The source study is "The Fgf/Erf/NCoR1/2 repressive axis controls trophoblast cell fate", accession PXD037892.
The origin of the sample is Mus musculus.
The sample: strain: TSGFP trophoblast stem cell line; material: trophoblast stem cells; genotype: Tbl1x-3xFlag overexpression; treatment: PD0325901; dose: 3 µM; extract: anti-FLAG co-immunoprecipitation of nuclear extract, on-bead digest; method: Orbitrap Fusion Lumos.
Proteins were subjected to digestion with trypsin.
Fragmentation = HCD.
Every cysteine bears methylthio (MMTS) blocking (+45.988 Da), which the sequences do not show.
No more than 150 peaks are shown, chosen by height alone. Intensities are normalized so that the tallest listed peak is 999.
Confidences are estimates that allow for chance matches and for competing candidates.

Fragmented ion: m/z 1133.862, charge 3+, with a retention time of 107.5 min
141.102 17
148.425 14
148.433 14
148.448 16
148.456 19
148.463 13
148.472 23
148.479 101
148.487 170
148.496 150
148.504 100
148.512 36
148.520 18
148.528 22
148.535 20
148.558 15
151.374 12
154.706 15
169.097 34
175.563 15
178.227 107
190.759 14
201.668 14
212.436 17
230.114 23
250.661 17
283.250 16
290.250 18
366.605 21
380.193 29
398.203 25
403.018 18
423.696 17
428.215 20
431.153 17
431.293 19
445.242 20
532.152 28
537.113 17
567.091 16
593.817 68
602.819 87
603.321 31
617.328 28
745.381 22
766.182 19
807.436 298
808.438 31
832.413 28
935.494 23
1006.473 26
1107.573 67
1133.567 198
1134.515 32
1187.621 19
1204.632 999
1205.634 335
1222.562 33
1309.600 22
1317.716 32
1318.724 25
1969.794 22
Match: KASGTTAQSSSSESEDGDEDLIPATQPSTYALR - 90%
PTMs: none | Elemental formula: C139H223N39O60 | Source protein: Treacle protein (Tcof1, O08784) | Location: 872-904 | Organism: Mus musculus | Residues whose order the peaks leave open: K1-T5, T6-A7, S12-E13, E15-D20, A24-T25, P27-R33
Annotation:
y11 1204.632
y11+i 1205.634
y7 807.436
y11^2 602.819
y11-H2O^2 593.817
y10 1107.573
int PA 169.097
b13 1222.562
y12 1317.716
y11^2+i 603.321
y7+i 808.438
b9 832.413
b7 617.328
b11 1006.473
int PATQ 398.203
y12+i 1318.724
int TQ 230.114
y8 935.494
b14 1309.600
b20 1969.794
b8 745.381
b5 445.242
b5-NH3 428.215
y11-NH3 1187.621
int PA-CO 141.102